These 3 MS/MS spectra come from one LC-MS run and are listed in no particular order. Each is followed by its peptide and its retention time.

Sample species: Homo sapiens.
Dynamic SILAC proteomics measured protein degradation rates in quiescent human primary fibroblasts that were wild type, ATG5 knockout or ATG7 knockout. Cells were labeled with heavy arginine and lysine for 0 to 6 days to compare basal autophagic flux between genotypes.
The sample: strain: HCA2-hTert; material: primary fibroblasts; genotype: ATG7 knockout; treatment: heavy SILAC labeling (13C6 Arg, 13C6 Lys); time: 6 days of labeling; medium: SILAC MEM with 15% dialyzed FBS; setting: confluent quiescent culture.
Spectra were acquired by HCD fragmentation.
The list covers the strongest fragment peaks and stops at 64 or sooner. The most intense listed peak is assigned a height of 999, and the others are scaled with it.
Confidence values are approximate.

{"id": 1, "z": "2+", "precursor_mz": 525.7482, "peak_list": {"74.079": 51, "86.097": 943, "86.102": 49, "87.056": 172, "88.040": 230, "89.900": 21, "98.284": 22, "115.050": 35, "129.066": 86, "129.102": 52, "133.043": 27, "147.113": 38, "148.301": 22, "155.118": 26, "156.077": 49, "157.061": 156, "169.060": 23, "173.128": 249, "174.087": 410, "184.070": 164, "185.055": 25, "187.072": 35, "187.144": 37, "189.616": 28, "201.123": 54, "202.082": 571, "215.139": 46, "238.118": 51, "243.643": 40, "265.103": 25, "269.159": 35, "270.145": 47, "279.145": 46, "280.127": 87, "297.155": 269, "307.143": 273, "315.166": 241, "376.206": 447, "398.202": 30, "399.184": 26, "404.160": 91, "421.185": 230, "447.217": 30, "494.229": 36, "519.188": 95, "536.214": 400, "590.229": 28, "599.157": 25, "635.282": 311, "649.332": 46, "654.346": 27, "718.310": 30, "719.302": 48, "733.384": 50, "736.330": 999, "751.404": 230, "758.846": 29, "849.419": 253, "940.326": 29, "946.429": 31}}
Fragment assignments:
| m/z | ion |
|---|---|
| 86.097 | immonium L/I |
| 87.056 | a1 |
| 88.040 | immonium D |
| 129.102 | y1-H2O |
| 133.043 | immonium C(cam) |
| 147.113 | y1 |
| 173.128 | internal SI-CO |
| 174.087 | a2 |
| 184.070 | b2-H2O |
| 185.055 | b2-NH3 |
| 187.144 | internal IT-CO |
| 201.123 | internal SI |
| 202.082 | b2 |
| 215.139 | internal IT |
| 297.155 | b3-H2O |
| 307.143 | y2 |
| 315.166 | b3 |
| 398.202 | b4-H2O |
| 399.184 | b4-NH3 |
| 404.160 | y3-NH3 |
| 421.185 | y3 |
| 519.188 | y4-NH3 |
| 536.214 | y4 |
| 635.282 | y5 |
| 719.302 | y6-NH3 |
| 736.330 | y6 |
| 849.419 | y7 |
Best candidate: NSITVDNC[+57.0215]K
How sure: very high
Competing matches: none
Retention time: 28.9 min

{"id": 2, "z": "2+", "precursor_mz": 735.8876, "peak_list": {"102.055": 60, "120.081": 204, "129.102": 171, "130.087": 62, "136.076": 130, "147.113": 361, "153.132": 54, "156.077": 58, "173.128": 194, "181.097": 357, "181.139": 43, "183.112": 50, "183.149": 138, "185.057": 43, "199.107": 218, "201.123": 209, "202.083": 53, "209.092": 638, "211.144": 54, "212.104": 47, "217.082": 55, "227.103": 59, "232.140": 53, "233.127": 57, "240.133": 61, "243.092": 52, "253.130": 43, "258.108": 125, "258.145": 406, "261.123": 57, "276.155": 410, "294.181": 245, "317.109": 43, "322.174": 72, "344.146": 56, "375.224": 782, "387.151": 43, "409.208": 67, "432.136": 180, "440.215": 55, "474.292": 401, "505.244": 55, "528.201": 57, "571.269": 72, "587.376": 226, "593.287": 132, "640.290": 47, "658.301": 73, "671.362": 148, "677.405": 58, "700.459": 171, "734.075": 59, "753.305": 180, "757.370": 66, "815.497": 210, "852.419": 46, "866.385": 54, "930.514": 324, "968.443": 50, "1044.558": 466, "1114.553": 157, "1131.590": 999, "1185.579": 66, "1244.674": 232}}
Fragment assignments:
| m/z | ion |
|---|---|
| 102.055 | a1 |
| 129.102 | y1-H2O |
| 130.087 | y1-NH3 |
| 147.113 | y1 |
| 173.128 | internal IS-CO |
| 183.112 | internal IS-H2O |
| 183.149 | internal PI-CO |
| 199.107 | a2 |
| 201.123 | internal IS |
| 202.083 | internal SN |
| 209.092 | b2-H2O |
| 211.144 | internal PI |
| 227.103 | b2 |
| 258.145 | y2-H2O |
| 276.155 | y2 |
| 317.109 | internal SND |
| 322.174 | b3-H2O |
| 344.146 | internal DDL |
| 375.224 | y3 |
| 409.208 | b4-H2O |
| 432.136 | internal SNDD |
| 474.292 | y4 |
| 587.376 | y5 |
| 671.362 | y12 2+ |
| 700.459 | y6 |
| 753.305 | b7-H2O |
| 866.385 | b8-H2O |
| 930.514 | y8 |
| 1044.558 | y9 |
| 1114.553 | y10-NH3 |
| 1131.590 | y10 |
| 1244.674 | y11 |
Best candidate: EPISNDDLLVVEK
How sure: very high
Competing matches: none
Retention time: 55.2 min

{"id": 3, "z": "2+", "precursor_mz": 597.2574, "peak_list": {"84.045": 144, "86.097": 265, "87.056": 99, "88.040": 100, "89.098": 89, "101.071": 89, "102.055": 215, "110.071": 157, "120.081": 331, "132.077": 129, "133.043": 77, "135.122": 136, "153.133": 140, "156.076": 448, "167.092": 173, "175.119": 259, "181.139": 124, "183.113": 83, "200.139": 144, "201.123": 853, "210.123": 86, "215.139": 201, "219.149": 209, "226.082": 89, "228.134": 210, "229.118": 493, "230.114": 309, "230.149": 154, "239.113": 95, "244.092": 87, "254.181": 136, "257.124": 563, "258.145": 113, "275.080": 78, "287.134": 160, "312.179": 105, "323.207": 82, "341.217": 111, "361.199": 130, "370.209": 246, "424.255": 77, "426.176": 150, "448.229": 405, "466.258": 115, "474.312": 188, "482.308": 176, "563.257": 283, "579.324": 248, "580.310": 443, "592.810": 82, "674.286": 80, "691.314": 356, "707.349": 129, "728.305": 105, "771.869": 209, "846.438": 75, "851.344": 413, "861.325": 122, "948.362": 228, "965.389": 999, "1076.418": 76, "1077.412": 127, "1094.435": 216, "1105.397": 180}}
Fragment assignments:
| m/z | ion |
|---|---|
| 84.045 | immonium E-H2O |
| 87.056 | immonium N |
| 88.040 | immonium D |
| 101.071 | immonium Q |
| 102.055 | immonium E |
| 133.043 | immonium C(cam) |
| 175.119 | y1 |
| 201.123 | a2 |
| 229.118 | b2 |
| 361.199 | y2 |
| 426.176 | y6 2+ |
| 448.229 | y3 |
| 563.257 | y4 |
| 674.286 | y5-NH3 |
| 691.314 | y5 |
| 851.344 | y6 |
| 948.362 | y7-NH3 |
| 965.389 | y7 |
| 1076.418 | y8-H2O |
| 1077.412 | y8-NH3 |
| 1094.435 | y8 |
Best candidate: VENC[+57.0215]QDSWR
How sure: high
Competing matches: none
Retention time: 33.8 min